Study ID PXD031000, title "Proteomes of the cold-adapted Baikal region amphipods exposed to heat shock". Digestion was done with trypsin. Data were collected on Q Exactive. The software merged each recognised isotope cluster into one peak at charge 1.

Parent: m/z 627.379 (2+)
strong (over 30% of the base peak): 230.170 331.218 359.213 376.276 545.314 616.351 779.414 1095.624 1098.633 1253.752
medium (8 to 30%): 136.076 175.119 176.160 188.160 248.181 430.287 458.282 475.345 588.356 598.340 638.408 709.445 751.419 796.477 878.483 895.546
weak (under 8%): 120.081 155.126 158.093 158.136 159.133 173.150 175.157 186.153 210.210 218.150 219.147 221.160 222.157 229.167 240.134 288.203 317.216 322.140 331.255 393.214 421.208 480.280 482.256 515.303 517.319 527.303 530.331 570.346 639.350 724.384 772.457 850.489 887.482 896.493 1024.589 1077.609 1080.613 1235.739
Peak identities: immonium Y = 136.076 | cleaved tag = 230.170 | int SAY = 322.140 | a(1) = 331.218 | b(1) = 359.213 | y(1) = 376.276 | int VSAY = 421.208 | a(2) = 430.287 | b(2) = 458.282 | y(2) = 475.345 | a(3) = 517.319 | b(3)-H2O = 527.303 | b(3) = 545.314 | a(4) = 588.356 | b(4)-H2O = 598.340 | b(4) = 616.351 | y(3) = 638.408 | y(4) = 709.445 | a(5) = 751.419 | b(5) = 779.414 | y(5) = 796.477 | a(6) = 850.489 | b(6) = 878.483 | y(6) = 895.546 | parent = 1253.752
Potential peptides:
1) (tmt)-EVSAYVK(tmt) [99%]
Modifications: a TMT 6/10/11-plex tag on the N-terminus and a TMT 6/10/11-plex tag on K7; Formula: C52[13C]8H98N10[15N]2O16; Theoretical neutral mass: 1252.7433 Da; Matched intensity: 77%; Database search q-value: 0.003; Residues the ladder does not order: none